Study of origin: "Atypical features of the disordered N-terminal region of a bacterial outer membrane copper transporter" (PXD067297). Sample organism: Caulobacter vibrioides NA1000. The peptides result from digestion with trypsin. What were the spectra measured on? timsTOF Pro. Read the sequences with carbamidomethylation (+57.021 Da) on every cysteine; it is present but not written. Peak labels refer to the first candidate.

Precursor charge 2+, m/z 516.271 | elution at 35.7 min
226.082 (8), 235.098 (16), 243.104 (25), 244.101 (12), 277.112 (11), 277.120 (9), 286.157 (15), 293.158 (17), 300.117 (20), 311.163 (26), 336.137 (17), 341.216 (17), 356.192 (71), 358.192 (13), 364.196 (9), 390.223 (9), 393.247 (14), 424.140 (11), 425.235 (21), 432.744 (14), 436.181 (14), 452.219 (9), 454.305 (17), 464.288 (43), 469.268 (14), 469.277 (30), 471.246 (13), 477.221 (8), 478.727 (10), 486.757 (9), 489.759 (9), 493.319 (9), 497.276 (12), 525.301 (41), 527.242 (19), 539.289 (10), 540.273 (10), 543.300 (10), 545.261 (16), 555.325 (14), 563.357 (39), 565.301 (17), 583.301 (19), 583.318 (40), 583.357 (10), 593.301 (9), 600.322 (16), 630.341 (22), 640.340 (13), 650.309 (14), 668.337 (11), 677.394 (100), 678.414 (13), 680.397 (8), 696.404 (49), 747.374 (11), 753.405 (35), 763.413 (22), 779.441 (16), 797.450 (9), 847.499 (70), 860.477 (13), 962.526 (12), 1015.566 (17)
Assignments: y3 +TTD at 336.137, b2 +NQ at 243.104, b3 +I at 356.192, b4 +L at 469.277, b5 +N at 583.318, b6 +L at 696.404, b7 +T at 797.450, y5-H2O at 545.261, b2-NH3 at 226.082, b5-H2O at 565.301, b7-H2O at 779.441, a5 at 555.325, internal ILN at 341.216, internal ILNL at 454.305
Plausible peptides:
- NQILNLTTD - 99%
Calculated monoisotopic mass: 1030.5295 Da | Share of listed intensity explained: 28% | Cleavages seen: 6 of 8 | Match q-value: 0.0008 | Taxon: Homo sapiens | Peptide ends: one end was not made by the enzyme | Stretches of unproven order: N1-Q2, T8-D9